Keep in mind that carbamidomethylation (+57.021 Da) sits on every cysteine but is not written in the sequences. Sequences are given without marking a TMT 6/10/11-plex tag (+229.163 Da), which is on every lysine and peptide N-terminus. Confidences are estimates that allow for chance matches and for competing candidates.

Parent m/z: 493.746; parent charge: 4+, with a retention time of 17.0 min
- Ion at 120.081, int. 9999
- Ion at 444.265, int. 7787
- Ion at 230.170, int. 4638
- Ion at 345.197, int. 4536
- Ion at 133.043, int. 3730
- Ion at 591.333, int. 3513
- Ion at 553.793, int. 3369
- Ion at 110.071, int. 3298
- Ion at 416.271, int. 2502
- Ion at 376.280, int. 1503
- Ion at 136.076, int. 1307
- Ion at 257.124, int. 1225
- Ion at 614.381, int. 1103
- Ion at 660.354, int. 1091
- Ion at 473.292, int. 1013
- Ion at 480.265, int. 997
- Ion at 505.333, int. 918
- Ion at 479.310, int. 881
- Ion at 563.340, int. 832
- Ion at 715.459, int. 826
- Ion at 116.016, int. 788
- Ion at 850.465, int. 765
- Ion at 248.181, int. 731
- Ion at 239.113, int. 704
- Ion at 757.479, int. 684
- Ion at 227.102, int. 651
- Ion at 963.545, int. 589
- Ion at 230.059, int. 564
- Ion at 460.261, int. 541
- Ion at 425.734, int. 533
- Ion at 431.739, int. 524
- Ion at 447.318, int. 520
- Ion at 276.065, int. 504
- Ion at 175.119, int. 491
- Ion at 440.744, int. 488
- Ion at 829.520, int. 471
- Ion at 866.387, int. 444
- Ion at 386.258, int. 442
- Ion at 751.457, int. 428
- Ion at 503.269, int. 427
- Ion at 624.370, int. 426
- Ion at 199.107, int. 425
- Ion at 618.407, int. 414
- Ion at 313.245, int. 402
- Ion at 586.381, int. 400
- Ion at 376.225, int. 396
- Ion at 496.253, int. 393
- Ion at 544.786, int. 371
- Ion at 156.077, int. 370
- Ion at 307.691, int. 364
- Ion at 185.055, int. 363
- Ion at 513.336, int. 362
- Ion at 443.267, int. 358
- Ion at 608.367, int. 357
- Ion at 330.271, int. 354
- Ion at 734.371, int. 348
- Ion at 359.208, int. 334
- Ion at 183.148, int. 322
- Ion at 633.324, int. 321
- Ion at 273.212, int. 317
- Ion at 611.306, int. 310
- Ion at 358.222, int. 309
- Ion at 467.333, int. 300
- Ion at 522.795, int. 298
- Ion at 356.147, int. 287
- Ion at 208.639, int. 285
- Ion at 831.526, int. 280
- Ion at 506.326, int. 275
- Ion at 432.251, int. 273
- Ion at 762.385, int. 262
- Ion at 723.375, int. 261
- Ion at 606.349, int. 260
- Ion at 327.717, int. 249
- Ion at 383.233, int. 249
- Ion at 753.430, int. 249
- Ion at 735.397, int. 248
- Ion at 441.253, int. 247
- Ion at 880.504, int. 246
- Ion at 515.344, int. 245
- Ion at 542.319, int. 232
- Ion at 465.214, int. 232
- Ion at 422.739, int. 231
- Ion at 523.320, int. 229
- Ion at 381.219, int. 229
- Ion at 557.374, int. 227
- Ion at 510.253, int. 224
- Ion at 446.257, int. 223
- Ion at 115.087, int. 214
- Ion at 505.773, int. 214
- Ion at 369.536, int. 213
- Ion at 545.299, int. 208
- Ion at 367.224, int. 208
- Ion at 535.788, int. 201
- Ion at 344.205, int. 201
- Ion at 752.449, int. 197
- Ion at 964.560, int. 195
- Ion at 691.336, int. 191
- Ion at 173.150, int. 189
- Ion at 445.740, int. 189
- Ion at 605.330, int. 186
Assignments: y2 +HT = 257.124 | y3 +K = 614.381 | y3^2 = 307.691 | y4^2 +H = 376.225 | y5^2 +E = 440.744 | y7^2 +PE = 553.793 | y8^2 +D = 611.306 | b1 +D = 345.197 | b2 +V = 444.265 | b3 +F = 591.333 | b5 +CD = 866.387 | y2-18 = 239.113 | y5-18^2 = 431.739 | y7-18^2 = 544.786 | a2 = 416.271 | a3 = 563.340 | int(PE-28) = 199.107 | int(PE) = 227.102 | int(CD) = 276.065 | int(PEE) = 356.147 | int(EHK) = 624.370 | int(PEEHK) = 850.465 | H immonium = 110.071 | F immonium = 120.081 | C(cam) immonium = 133.043 | cleaved tag = 230.170
Putative IDs:
* DVFCDPEEHKHT - firm, 99%
Molecular formula: C80[13C]8H132N20[15N]2O27S
Matched intensity: 64%
Bond coverage: 9 of 11
From protein: Opticin (OPTC, Q9UBM4)
Residues: 286-297
Species: Homo sapiens
Specificity: one end was not made by the enzyme

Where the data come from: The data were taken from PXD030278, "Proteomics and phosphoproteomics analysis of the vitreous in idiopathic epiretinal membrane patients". Material from Homo sapiens was analysed. Sample details: material: vitreous humor. Protein digestion was performed with trypsin. Spectra were acquired by HCD fragmentation; the instrument was Orbitrap Exploris 480.